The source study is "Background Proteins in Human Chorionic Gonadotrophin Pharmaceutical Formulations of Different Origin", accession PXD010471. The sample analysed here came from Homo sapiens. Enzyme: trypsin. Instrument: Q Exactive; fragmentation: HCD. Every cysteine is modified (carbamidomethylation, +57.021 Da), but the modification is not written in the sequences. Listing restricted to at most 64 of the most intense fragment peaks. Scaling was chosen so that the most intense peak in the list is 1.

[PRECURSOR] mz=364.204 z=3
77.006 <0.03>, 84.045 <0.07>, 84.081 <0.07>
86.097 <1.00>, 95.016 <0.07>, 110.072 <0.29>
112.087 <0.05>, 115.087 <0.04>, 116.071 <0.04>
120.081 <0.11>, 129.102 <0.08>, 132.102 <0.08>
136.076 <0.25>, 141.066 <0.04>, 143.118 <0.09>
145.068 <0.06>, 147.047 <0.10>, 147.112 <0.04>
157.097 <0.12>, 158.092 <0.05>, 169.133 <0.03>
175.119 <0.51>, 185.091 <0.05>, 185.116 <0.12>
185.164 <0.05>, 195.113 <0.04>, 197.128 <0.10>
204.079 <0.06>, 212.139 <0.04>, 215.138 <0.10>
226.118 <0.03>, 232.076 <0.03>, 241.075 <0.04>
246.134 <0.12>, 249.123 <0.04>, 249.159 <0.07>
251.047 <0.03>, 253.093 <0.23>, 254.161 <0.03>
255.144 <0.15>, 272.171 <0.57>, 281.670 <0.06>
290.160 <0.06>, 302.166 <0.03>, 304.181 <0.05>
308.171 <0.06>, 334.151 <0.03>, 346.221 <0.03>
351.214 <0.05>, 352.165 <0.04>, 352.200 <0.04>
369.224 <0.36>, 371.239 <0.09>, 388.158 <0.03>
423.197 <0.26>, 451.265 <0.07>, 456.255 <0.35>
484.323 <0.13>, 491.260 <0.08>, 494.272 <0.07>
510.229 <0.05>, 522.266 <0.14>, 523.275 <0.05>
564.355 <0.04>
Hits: {"GLHDVLSPPR": "99%"}
Modified residues: none
Molecular formula: C48H79N15O14
Calculated mass: 1089.5931 Da
Bonds covered: 7 of 9
From protein: BMP and activin membrane-bound inhibitor homolog (BAMBI, Q13145)
Protein positions: 108-117
Organism: Homo sapiens
Observed mass: 1089.590 Da
Residues the ladder does not order: G1-H3
Ions assigned:
77.006 <0.03> n/a, 84.045 <0.07> n/a, 84.081 <0.07> n/a
86.097 <1.00> immonium L/I, 95.016 <0.07> n/a, 110.072 <0.29> immonium H
112.087 <0.05> immonium R-NH3, 115.087 <0.04> n/a, 116.071 <0.04> n/a
120.081 <0.11> n/a, 129.102 <0.08> n/a, 132.102 <0.08> n/a
136.076 <0.25> n/a, 141.066 <0.04> n/a, 143.118 <0.09> a2
145.068 <0.06> n/a, 147.047 <0.10> n/a, 147.112 <0.04> n/a
157.097 <0.12> internal-SP-CO, 158.092 <0.05> y1-NH3, 169.133 <0.03> n/a
175.119 <0.51> y1, 185.091 <0.05> internal-SP, 185.116 <0.12> y3^2
185.164 <0.05> n/a, 195.113 <0.04> internal-PP, 197.128 <0.10> n/a
204.079 <0.06> n/a, 212.139 <0.04> n/a, 215.138 <0.10> n/a
226.118 <0.03> n/a, 232.076 <0.03> n/a, 241.075 <0.04> n/a
246.134 <0.12> n/a, 249.123 <0.04> n/a, 249.159 <0.07> n/a
251.047 <0.03> n/a, 253.093 <0.23> internal-HD, 254.161 <0.03> y2-H2O
255.144 <0.15> y2-NH3, 272.171 <0.57> y2, 281.670 <0.06> n/a
290.160 <0.06> b3-H2O, 302.166 <0.03> n/a, 304.181 <0.05> n/a
308.171 <0.06> b3, 334.151 <0.03> n/a, 346.221 <0.03> n/a
351.214 <0.05> y3-H2O, 352.165 <0.04> n/a, 352.200 <0.04> y3-NH3
369.224 <0.36> y3, 371.239 <0.09> n/a, 388.158 <0.03> n/a
423.197 <0.26> b4, 451.265 <0.07> n/a, 456.255 <0.35> y4
484.323 <0.13> n/a, 491.260 <0.08> n/a, 494.272 <0.07> a5
510.229 <0.05> n/a, 522.266 <0.14> b5, 523.275 <0.05> n/a
564.355 <0.04> n/a